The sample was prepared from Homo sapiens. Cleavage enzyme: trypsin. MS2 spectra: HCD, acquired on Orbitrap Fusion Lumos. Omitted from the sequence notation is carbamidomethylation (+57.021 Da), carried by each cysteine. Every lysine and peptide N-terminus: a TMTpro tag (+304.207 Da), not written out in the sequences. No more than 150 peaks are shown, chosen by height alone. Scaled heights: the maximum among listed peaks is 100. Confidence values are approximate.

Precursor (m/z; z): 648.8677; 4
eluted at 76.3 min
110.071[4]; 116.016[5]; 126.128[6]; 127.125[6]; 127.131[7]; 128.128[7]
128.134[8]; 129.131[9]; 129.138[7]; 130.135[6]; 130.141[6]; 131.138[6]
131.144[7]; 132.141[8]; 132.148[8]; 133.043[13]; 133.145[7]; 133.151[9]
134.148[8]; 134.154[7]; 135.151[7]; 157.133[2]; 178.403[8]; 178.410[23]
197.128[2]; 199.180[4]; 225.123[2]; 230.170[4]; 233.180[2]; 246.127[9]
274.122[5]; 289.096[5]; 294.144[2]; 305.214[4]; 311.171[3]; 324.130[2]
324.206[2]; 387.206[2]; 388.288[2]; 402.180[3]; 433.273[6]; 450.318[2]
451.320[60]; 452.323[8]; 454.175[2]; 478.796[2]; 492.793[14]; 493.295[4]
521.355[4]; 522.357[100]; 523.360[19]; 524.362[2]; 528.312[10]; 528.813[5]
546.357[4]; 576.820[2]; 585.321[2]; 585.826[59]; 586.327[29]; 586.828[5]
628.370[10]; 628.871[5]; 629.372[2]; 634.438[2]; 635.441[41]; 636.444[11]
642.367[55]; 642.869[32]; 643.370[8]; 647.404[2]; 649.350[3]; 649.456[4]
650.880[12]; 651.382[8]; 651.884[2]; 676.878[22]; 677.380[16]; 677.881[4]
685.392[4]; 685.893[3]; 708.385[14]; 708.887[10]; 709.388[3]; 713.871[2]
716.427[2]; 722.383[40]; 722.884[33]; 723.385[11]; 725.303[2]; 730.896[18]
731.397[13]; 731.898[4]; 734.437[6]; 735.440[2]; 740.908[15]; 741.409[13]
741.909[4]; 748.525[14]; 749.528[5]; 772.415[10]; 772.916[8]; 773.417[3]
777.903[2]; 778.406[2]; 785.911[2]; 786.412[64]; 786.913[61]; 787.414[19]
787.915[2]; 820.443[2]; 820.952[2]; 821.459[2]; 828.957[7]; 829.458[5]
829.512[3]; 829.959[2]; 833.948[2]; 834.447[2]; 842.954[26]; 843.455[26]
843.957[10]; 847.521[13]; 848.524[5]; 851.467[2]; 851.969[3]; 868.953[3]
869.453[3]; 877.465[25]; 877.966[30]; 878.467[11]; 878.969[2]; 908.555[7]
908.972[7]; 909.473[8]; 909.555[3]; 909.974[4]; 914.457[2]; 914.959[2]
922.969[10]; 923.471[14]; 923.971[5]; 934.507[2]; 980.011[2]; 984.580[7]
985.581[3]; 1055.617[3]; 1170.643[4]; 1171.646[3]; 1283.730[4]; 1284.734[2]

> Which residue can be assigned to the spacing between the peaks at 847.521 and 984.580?
Observed difference: 137.059. Matching residue: histidine (H). Residue mass: 137.059.

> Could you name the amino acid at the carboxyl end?
Lysine [K].

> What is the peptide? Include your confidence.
{"QLTSIHADLCQLCLLAK": 0.99}

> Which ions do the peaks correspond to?
110.071  imm(H)
126.128  reporter
127.125  reporter
127.131  reporter
128.128  reporter
128.134  reporter
129.131  reporter
129.138  reporter
130.135  reporter
130.141  reporter
131.138  reporter
131.144  reporter
132.141  reporter
132.148  reporter
133.043  imm(C(cam))
133.145  reporter
133.151  reporter
134.148  reporter
134.154  reporter
135.151  reporter
246.127  internal-LC-CO
274.122  internal-LC
289.096  internal-CQ
305.214  whole tag
324.130  internal-HAD
387.206  internal-LCL
402.180  internal-LCQ
433.273  b1
451.320  y1
452.323  y1 M+1
492.793  b6++
493.295  b6++ M+1
522.357  y2
523.360  y2 M+1
524.362  y2 M+2
528.312  b7++
528.813  b7++ M+1
546.357  b2
576.820  b8-H2O++
585.826  b8++
586.327  b8++ M+1
586.828  b8++ M+2
635.441  y3
636.444  y3 M+1
642.367  b9++
642.869  b9++ M+1
643.370  b9++ M+2
713.871  b10-NH3++
716.427  b4-H2O
722.383  b10++
722.884  b10++ M+1
723.385  b10++ M+2
734.437  b4
735.440  b4 M+1
748.525  y4
749.528  y4 M+1
777.903  b11-NH3++
778.406  b11-NH3++ M+1
786.412  b11++
786.913  b11++ M+1
787.414  b11++ M+2
787.915  b11++ M+3
829.512  b5-H2O
833.948  b12-H2O++
834.447  b12-NH3++
842.954  b12++
843.455  b12++ M+1
843.957  b12++ M+2
847.521  b5
848.524  b5 M+1
908.555  y5
909.555  y5 M+1
914.457  b13-NH3++
914.959  b13-NH3++ M+1
922.969  b13++
923.471  b13++ M+1
923.971  b13++ M+2
984.580  b6
985.581  b6 M+1
1055.617  b7
1170.643  b8
1171.646  b8 M+1
1283.730  b9
1284.734  b9 M+1

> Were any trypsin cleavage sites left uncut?
Missed cleavages: none.

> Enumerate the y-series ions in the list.
y1, y2, y3, y4 and y5.

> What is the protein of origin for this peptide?
COP9 signalosome complex subunit 3 (COPS3, Q9UNS2), residues 137 to 153.

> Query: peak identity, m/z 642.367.
The peak at m/z 642.367 comes from b9++, that is, the first 9 residues (QLTSIHADL), charge 2+.